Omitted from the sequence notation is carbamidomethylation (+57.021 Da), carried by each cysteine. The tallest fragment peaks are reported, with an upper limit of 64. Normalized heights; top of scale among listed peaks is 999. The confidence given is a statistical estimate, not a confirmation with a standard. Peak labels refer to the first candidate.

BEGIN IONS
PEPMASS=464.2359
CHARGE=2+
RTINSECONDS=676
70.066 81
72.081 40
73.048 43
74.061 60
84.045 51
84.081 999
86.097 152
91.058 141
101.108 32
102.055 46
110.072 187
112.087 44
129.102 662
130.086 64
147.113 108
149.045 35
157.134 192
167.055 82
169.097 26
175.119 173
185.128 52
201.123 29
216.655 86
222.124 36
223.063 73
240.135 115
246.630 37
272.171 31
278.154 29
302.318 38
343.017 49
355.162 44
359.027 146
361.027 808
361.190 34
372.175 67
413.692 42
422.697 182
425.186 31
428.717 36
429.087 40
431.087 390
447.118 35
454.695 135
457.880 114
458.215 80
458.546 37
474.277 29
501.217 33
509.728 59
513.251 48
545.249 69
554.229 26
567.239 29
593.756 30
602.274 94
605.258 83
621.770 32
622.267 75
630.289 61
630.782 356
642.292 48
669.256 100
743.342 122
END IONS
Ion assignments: 175.119 y(1) | 513.251 y(4) | 642.292 y(5) | 743.342 y(6) | 372.175 y(6) 2+ | 428.717 y(7) 2+ | 185.128 b(2) | 157.134 a(2) | 74.061 immonium T | 84.045 immonium E-H2O | 86.097 immonium L/I | 102.055 immonium E | 110.072 immonium H | 112.087 immonium R-NH3
Suggested sequence: ALTENHSR (probable)
Modified residues: none
Molecular formula: C37H62N14O14
Monoisotopic mass: 926.4570 Da
Precursor error: +0.3 ppm
Explained intensity: 17%
Bonds covered: 5 of 7
Observed mass: 926.457 Da

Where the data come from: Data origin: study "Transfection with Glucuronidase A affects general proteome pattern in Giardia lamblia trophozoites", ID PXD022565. The sample was sourced from Giardia duodenalis assemblage B. Sample details: strain: WBC6; material: trophozoites; genotype: wild type (untransfected); medium: modified TYI-S-33. Proteolysis was carried out with trypsin. For these measurements the instrument was Q Exactive HF and fragmentation was done by HCD.